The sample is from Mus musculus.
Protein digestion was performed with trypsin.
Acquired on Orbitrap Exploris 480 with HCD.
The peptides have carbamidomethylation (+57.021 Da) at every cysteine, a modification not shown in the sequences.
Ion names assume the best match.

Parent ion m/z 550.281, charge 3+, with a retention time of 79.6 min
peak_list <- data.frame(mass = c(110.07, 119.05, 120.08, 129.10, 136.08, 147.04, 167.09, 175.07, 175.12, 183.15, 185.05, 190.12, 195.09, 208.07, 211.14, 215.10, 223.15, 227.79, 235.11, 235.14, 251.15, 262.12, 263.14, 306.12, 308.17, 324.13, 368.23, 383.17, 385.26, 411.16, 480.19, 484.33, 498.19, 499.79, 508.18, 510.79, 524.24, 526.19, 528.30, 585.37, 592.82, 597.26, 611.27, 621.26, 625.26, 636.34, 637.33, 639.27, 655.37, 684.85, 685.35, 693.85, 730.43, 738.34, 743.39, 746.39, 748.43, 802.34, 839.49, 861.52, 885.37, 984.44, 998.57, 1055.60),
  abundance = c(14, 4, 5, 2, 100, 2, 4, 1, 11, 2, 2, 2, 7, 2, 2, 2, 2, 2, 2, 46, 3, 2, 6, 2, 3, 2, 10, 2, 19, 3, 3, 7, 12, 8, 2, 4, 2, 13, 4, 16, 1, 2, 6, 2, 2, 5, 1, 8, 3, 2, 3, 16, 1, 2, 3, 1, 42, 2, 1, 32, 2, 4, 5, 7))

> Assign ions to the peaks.
175.12: y(1)+ | 385.26: y(3)+ | 484.33: y(4)+ | 585.37: y(5)+ | 748.43: y(6)+ | 861.52: y(7)+ | 998.57: y(8)+ | 499.79: y(8)++ | 1055.60: y(9)+ | 528.30: y(9)++ | 592.82: y(10)++ | 636.34: y(11)++ | 693.85: y(12)++ | 743.39: y(13)++ | 263.14: b(2)+ | 368.23: y(3)-NH3+ | 730.43: y(6)-H2O+ | 684.85: y(12)-H2O++ | 685.35: y(12)-NH3++ | 235.14: a(2)+ | 167.09: internal GH-CO | 183.15: internal PI-CO | 195.09: internal GH | 211.14: internal PI | 215.10: internal VD | 223.15: internal HL-CO | 251.15: internal HL | 306.12: internal EGH-H2O | 308.17: internal GHL | 324.13: internal EGH | 411.16: internal SEGH | 110.07: imm. H | 136.08: imm. Y

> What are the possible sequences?
* YVDSEGHLYTVPIR - 99%